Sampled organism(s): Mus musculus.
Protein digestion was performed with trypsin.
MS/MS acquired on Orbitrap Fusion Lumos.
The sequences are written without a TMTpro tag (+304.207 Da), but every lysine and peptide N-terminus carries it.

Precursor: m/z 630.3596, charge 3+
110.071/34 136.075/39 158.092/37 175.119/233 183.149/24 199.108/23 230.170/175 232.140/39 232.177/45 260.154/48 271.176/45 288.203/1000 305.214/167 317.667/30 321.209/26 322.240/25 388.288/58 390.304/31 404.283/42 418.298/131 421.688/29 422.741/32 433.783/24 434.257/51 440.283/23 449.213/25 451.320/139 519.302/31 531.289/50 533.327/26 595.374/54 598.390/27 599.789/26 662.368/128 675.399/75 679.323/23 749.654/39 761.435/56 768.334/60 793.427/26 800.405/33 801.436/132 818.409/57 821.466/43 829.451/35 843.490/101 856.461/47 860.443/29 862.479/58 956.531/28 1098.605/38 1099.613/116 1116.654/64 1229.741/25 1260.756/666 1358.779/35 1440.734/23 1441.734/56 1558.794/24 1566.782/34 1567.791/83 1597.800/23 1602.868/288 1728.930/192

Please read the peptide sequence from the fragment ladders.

The neutral mass of the precursor (m/z 630.3596, 3+) is 1888.057 Da.

The y ions, taken from the C-terminus, build up from water plus a proton (19.018):
y1 175.119: +156.101 = R
y2 288.203: +113.084 = L/I
y4 531.289: +243.086 = possibly D + Q, or E + N, or G + W (order not shown)
y? 860.443: +329.154 = a gap of unknown composition
Delta (MH+ - last y): 1028.62 = a gap of unknown composition

Reading the b ions from the N-terminus, with a proton (1.007) as the start:
b1 434.257: +433.250 = E with the terminal +304.21
b? 1116.654: +682.397 = a gap of unknown composition
b? 1229.741: +113.087 = L/I
b? 1358.779: +129.038 = E

Joining the ladders at b 434.257 and y 860.443: 595.37 = possibly K(+304.21) + Y (order not shown)
Joining the ladders at b 1116.654 and y 860.443: 87.03 = S

From these steps alone: E<gap 595.37>SLE<gap 243.086>LR. Leu and Ile weigh the same, so both are written L.

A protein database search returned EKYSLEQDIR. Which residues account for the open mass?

595.37: K[TMTpro]Y, 595.365 by calculation
243.086: QD, 243.086 by calculation
The whole peptide comes to 1888.055 Da, against 1888.057 measured.

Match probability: 99%
Annotation:
288.203,y2+
175.119,y1+
305.214,intact tag
801.436,b8++
1116.654,b4+
434.257,b1+
531.289,y4+
271.176,y2-NH3+
136.075,Y immonium
158.092,y1-NH3+
1358.779,b6+
860.443,y7+
1229.741,b5+
433.783,b2++